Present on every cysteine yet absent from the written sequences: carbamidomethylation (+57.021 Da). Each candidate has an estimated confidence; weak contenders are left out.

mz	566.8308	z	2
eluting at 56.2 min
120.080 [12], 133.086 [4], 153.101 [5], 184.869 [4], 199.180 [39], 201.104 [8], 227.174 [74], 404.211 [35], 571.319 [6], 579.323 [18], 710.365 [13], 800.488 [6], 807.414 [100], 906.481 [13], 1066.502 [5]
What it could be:
- ILVPMSFIGR 0.90
Mods: none; Theoretical neutral mass: 1131.6474 Da; Mass error: -0.3 ppm; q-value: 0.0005
Annotation: y5 (579.323); y6 (710.365); y7 (807.414); y7++ (404.211); y8 (906.481); b2 (227.174); a2 (199.180); immonium F (120.080)

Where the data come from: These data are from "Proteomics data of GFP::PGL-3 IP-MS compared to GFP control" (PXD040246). The biological source of the sample is Caenorhabditis elegans. Sample details: material: embryos; treatment: heat stress (26 °C); extract: GFP-Trap immunoprecipitation. Cleaved with trypsin. Setup: Orbitrap Exploris 480, HCD.